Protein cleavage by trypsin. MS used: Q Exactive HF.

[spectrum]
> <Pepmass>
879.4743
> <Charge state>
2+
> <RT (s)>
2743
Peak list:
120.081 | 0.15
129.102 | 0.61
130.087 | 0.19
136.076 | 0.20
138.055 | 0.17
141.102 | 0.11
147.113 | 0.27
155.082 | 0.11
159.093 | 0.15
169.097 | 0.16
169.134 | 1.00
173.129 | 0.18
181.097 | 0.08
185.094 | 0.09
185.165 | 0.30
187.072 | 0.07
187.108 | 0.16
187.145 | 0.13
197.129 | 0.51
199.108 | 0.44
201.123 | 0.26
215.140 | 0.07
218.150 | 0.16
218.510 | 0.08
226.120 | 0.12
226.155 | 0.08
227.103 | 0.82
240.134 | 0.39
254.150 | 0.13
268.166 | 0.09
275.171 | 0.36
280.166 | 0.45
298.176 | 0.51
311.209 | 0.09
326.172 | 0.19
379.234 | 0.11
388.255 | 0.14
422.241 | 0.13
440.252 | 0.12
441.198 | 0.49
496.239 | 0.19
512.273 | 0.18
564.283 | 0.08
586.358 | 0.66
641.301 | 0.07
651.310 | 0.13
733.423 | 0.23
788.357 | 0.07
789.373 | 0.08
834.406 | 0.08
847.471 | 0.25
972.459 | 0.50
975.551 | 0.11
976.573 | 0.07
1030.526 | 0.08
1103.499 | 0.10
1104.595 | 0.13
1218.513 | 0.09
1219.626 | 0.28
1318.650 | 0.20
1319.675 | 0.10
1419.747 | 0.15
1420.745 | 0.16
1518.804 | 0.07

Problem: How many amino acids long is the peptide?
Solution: The peptide has 17 residues.

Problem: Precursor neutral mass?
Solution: Applying (m/z − 1.00728) × 2 yields 1756.934 Da.

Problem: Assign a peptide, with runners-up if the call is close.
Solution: AAPVTVDEKNFPTLGAK
Probability: 99%

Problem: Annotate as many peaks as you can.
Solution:
m/z 120.081: immonium F
m/z 129.102: y1-H2O
m/z 130.087: y1-NH3
m/z 147.113: y1
m/z 201.123: y2-NH3
m/z 218.150: y2
m/z 240.134: b3
m/z 268.166: APV internal
m/z 275.171: y3
m/z 280.166: PVT-H2O internal
m/z 298.176: PVT internal
m/z 388.255: y4
m/z 422.241: b5-H2O
m/z 440.252: b5
m/z 512.273: PVTVD internal
m/z 586.358: y6
m/z 733.423: y7
m/z 847.471: y8
m/z 975.551: y9
m/z 1104.595: y10
m/z 1219.626: y11
m/z 1419.747: y13
m/z 1420.745: y13 iso1
m/z 1518.804: y14

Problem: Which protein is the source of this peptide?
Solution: Uncharacterized protein C16A3.08c (Aud_003385, A0A8E0QPE2, Aspergillus udagawae), residues 287 to 303 (shared; other genes: 3).

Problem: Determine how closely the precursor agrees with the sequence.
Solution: Against the calculated m/z of 879.4753, the error is -1.1 ppm.

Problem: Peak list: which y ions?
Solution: y1, y2, y3, y4, y6, y7, y8, y9, y10, y11, y13 and y14.